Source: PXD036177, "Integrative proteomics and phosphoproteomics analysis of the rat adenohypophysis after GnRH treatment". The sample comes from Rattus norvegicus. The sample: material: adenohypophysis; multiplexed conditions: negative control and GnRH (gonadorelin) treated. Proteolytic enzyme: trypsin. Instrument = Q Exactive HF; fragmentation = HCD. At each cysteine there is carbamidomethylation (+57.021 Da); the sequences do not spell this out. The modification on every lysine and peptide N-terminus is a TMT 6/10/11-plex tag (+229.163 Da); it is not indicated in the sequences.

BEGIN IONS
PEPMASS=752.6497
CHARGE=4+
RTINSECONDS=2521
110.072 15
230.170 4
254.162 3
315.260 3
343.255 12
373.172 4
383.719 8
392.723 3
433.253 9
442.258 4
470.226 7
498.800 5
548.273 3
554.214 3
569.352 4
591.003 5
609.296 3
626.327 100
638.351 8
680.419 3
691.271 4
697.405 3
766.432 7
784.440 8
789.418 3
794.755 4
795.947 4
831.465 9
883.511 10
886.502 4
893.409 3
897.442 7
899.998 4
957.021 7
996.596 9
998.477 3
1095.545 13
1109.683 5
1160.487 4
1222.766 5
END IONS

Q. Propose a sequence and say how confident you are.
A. IPEQSVLLLHACAHNPTGVDPRPEQ - 99%

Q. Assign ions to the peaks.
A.
- Imm-H, 110.07
- tag ion, 230.17
- internal PR, 254.16
- a1, 315.26
- b1, 343.26
- y3, 373.17
- internal PTGVD, 470.23
- y10++, 548.27
- b3, 569.35
- y5-NH3, 609.30
- y5, 626.33
- b15+++, 638.35
- b10++, 680.42
- b4, 697.41
- b5-H2O, 766.43
- b5, 784.44
- b20+++, 794.76
- b12++, 795.95
- b13++, 831.47
- b6, 883.51
- y16++, 893.41
- y8, 897.44
- b14++, 900.00
- b15++, 957.02
- b7, 996.60
- y10, 1095.55
- b8, 1109.68
- b9, 1222.77

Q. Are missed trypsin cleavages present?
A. No, none.